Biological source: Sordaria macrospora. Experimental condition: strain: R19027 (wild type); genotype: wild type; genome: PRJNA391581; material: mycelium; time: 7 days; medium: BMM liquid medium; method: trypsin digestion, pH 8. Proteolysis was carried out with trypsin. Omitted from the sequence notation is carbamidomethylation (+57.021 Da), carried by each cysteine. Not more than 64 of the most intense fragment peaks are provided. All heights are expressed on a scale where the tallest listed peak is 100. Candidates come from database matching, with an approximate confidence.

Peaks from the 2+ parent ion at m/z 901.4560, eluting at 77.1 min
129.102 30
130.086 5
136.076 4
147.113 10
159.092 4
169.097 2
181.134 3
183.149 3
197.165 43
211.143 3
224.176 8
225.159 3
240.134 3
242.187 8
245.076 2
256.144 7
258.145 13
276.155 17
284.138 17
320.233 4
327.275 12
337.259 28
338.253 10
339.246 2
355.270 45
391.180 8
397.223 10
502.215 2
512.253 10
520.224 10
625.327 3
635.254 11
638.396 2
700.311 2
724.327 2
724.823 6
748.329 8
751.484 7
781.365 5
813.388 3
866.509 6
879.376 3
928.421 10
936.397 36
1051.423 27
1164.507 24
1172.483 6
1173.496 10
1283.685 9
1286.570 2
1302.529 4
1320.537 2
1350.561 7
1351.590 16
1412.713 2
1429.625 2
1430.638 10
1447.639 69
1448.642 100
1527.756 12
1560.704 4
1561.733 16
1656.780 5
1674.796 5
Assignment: KLLPWLDGMLDEDEK (confidence 99%)
Elemental formula: C81H128N18O26S | Calculated mass: 1800.8968 Da | Error: +0.4 ppm | Share of listed intensity explained: 74% | Bond coverage: 12 of 14 | Precursor neutral mass: 1800.897 Da
Peak identities:
129.102  y1-18
130.086  y1-17
147.113  y1
159.092  Imm-W
183.149  int LP-28
211.143  int LP
224.176  b2-18
225.159  b2-17
242.187  b2
245.076  int DE
256.144  int PW-28
258.145  y2-18
276.155  y2
284.138  int PW
327.275  a3
337.259  b3-18
355.270  b3
391.180  y3
397.223  int LPW
502.215  y4-18
512.253  int PWLD
520.224  y4
635.254  y5
638.396  b5
700.311  int PWLDGM
724.327  y12^2
748.329  y6
751.484  b6
866.509  b7
879.376  y7
936.397  y8
1051.423  y9
1164.507  y10
1429.625  y12-18
1447.639  y12
1448.642  y12 isotope
1560.704  y13
1656.780  y14-17